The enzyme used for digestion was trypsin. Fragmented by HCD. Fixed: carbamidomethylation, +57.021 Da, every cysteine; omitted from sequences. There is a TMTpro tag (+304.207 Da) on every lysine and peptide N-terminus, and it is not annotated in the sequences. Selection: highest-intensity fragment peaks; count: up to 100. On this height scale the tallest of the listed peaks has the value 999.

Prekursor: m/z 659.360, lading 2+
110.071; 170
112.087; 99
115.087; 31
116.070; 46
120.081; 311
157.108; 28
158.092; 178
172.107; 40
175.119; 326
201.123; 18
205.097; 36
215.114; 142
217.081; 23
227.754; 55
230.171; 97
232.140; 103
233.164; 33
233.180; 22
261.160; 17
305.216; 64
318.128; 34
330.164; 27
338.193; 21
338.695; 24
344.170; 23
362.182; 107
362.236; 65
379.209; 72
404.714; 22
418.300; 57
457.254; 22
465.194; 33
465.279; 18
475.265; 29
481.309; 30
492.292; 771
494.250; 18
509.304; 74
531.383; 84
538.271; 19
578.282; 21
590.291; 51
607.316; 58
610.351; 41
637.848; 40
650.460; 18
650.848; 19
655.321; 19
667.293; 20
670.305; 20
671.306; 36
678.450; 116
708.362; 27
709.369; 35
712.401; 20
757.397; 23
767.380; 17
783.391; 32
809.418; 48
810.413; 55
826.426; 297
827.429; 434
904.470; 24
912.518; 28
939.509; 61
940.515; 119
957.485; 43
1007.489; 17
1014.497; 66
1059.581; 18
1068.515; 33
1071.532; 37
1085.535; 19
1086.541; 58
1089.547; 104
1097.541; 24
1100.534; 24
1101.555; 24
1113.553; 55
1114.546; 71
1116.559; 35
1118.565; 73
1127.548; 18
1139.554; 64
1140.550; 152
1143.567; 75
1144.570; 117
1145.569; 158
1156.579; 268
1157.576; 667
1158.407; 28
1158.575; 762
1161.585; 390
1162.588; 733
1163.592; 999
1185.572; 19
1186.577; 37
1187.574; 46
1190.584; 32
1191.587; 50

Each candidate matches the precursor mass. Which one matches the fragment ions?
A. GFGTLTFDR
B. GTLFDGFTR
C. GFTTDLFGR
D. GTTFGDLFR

Select C (GFTTDLFGR). Count of matched b and y ions: 5 for A, 2 for B, 12 for C and 3 for D.

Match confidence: 0.99
Assigned peaks:
  112.087 immonium R-NH3
  120.081 immonium F
  157.108 y1-H2O
  158.092 y1-NH3
  175.119 y1
  215.114 y2-NH3
  232.140 y2
  305.216 intact tag
  318.128 internal-TTD
  330.164 internal-TDL
  362.182 y3-NH3
  362.236 b1
  379.209 y3
  465.194 internal-FTTD
  475.265 y4-NH3
  481.309 a2
  492.292 y4
  509.304 b2
  590.291 y5-NH3
  607.316 y5
  610.351 b3
  650.848 prec-NH3++
  708.362 y6
  809.418 y7
  826.426 b5
  939.509 b6